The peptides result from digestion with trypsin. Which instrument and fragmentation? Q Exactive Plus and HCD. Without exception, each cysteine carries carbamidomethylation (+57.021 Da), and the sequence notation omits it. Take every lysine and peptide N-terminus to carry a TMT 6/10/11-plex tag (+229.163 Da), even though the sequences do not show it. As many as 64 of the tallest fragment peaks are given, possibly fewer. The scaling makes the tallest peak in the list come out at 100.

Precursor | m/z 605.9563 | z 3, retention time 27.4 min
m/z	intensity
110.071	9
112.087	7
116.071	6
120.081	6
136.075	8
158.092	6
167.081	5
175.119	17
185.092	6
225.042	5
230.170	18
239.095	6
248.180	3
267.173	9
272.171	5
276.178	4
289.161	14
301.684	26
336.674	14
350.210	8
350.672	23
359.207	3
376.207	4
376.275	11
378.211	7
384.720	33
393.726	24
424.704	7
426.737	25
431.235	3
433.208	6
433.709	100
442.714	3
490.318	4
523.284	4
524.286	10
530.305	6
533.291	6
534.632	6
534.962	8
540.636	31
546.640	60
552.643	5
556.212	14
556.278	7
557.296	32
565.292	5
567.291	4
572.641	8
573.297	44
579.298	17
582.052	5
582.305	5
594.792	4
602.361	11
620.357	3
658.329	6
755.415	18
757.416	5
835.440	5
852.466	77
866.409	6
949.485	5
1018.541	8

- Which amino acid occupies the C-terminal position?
  Arginine [R].

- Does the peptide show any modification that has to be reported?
  The answer is yes: phosphorylation on S3 and phosphorylation on S5.

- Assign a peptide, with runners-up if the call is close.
  FRS[+79.9663]PS[+79.9663]PPQVQAGR
Estimated confidence: 0.99

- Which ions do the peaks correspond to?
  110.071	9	?
112.087	7	Imm-R-NH3
116.071	6	?
120.081	6	Imm-F
136.075	8	?
158.092	6	y1-NH3
167.081	5	?
175.119	17	y1
185.092	6	?
225.042	5	?
230.170	18	cleaved tag
239.095	6	?
248.180	3	?
267.173	9	b2++
272.171	5	?
276.178	4	?
289.161	14	?
301.684	26	b3-H3PO4++
336.674	14	?
350.210	8	b4-H3PO4++
350.672	23	b3++
359.207	3	?
376.207	4	?
376.275	11	?
378.211	7	y7++
384.720	33	?
393.726	24	?
424.704	7	?
426.737	25	y8++
431.235	3	y4
433.208	6	?
433.709	100	b5-H3PO4++
442.714	3	?
490.318	4	?
523.284	4	?
524.286	10	?
530.305	6	y5
533.291	6	?
534.632	6	?
534.962	8	?
540.636	31	?
546.640	60	?
552.643	5	?
556.212	14	?
556.278	7	?
557.296	32	?
565.292	5	?
567.291	4	?
572.641	8	?
573.297	44	prec-H3PO4+++
579.298	17	?
582.052	5	?
582.305	5	?
594.792	4	b8-H3PO4++
602.361	11	b3-H3PO4
620.357	3	?
658.329	6	?
755.415	18	y7
757.416	5	?
835.440	5	y8-NH3
852.466	77	y8
866.409	6	b5-H3PO4
949.485	5	?
1018.541	8	y10-H3PO4

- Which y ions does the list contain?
  y1, y4, y5, y7 and y8.

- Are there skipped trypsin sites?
  1 missed: after R2.